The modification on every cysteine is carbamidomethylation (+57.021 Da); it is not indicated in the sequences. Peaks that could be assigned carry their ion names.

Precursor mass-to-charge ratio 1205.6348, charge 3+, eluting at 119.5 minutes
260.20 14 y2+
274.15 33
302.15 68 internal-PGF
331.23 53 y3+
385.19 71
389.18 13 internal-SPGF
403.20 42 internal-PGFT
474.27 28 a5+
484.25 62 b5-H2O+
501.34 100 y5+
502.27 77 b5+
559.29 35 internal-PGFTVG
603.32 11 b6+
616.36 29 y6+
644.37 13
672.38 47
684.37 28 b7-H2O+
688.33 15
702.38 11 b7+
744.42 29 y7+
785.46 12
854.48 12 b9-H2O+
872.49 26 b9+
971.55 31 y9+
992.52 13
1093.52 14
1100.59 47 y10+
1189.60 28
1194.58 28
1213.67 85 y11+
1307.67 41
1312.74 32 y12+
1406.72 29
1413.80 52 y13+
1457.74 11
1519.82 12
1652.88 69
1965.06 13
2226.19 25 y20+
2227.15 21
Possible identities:
* LSPGFTVGILM[Oxidation]QEPELDETKTVLENIQDGIAIK (confidence 90%)
PTMs: oxidation on M11 | Theoretical neutral mass: 3613.8801 Da | Precursor neutral mass: 3613.883 Da

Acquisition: Sample organism: Microbacterium sp. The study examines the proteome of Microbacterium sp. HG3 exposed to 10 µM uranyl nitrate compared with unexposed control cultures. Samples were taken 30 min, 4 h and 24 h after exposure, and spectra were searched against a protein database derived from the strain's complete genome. Enzyme: trypsin. Instrument used: Q Exactive HF.